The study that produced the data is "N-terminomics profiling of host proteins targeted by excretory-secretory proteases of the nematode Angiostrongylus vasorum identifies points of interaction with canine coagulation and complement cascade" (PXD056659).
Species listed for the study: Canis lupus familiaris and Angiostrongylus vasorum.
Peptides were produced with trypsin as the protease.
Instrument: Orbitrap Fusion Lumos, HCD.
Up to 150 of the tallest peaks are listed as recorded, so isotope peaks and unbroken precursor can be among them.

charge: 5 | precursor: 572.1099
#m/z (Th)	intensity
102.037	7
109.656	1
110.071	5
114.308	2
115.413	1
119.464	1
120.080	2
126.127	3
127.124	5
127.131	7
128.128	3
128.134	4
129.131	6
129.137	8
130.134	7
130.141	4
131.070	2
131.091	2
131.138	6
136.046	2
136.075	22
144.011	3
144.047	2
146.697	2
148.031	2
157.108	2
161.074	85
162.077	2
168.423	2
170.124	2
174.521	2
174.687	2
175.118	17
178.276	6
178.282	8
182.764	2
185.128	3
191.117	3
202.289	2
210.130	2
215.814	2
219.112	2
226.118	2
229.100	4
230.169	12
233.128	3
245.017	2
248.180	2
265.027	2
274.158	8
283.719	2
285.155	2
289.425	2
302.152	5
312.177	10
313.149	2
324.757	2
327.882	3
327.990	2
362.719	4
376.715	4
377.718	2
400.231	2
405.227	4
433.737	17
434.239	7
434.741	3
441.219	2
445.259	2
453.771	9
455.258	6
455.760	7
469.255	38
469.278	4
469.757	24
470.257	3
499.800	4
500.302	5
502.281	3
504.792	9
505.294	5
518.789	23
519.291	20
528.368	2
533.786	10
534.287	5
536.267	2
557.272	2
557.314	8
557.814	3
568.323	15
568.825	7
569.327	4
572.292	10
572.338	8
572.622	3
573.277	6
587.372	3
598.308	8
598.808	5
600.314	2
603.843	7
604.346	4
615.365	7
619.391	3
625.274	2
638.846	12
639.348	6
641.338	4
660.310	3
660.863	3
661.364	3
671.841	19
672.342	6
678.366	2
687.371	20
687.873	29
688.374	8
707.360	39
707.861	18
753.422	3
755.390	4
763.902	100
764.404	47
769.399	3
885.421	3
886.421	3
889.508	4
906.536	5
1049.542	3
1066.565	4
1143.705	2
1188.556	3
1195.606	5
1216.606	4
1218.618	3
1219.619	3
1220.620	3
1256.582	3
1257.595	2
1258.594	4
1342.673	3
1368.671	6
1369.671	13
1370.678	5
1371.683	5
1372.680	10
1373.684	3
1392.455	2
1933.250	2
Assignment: [+229.1629]-SANLHGGAVVANYPYDK[+229.1629]SLEHR 0.99
Modified residues: a TMT 6/10/11-plex tag on the N-terminus and a TMT 6/10/11-plex tag on K17 | Matched intensity: 39% | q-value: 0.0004 | Specificity: one end was not made by the enzyme
Fragment assignments:
m/z 175.118: y1
m/z 312.177: y2
m/z 441.219: y3
m/z 641.338: y5
m/z 499.800: y6^2
m/z 557.314: y7^2
m/z 638.846: y8^2
m/z 687.371: y9^2
m/z 502.281: b3
m/z 615.365: b4
m/z 376.715: b5^2
m/z 405.227: b6^2
m/z 433.737: b7^2
m/z 469.255: b8^2
m/z 518.789: b9^2
m/z 568.323: b10^2
m/z 603.843: b11^2
m/z 660.863: b12^2
m/z 157.108: y1-18
m/z 678.366: y9-18^2
m/z 587.372: a4
m/z 285.155: int VAN
m/z 110.071: H immonium
m/z 136.075: Y immonium
m/z 230.169: whole tag
m/z 126.127: tag reporter
m/z 127.124: tag reporter
m/z 127.131: tag reporter
m/z 128.128: tag reporter
m/z 128.134: tag reporter
m/z 129.131: tag reporter
m/z 129.137: tag reporter
m/z 130.134: tag reporter
m/z 130.141: tag reporter
m/z 131.138: tag reporter
m/z 434.239: b7^2 13C
m/z 434.741: b7^2 13C2
m/z 469.757: b8^2 13C
m/z 470.257: b8^2 13C2
m/z 519.291: b9^2 13C
m/z 557.814: y7^2 13C
m/z 568.825: b10^2 13C
m/z 569.327: b10^2 13C2
m/z 604.346: b11^2 13C
m/z 639.348: y8^2 13C
m/z 661.364: b12^2 13C
m/z 687.873: y9^2 13C
m/z 688.374: y9^2 13C2